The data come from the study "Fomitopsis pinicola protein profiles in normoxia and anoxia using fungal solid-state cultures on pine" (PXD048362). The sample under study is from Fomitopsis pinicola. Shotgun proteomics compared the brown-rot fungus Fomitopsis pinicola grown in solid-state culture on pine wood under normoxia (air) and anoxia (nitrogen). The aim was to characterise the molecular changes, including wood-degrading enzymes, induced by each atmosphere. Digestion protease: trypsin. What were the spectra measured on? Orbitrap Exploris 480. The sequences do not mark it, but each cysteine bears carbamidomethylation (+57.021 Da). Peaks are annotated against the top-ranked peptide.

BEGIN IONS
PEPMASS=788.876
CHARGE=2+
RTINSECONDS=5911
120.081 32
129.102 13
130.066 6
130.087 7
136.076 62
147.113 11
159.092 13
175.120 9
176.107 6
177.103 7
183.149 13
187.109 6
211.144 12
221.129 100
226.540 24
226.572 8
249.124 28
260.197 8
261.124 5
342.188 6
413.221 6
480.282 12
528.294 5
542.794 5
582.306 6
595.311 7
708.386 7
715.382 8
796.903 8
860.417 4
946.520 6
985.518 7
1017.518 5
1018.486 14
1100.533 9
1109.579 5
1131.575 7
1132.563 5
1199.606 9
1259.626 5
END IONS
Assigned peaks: y1 +R (175.120); y4 +PFY (582.306); y6 +FM (860.417); y8 +SA (1018.486); y9 +L (1131.575); y10 +Q (1259.626); F immonium (120.081); Y immonium (136.076); W immonium (159.092)
Leading candidate: WMQLSAFMPFYR (almost certain, 99%)
Formula: C76H105N17O16S2 | Calculated monoisotopic mass: 1575.7367 Da | Bonds covered: 6 of 11 | Residues whose order the peaks leave open: W1-M2, S5-A6, F7-M8, P9-Y11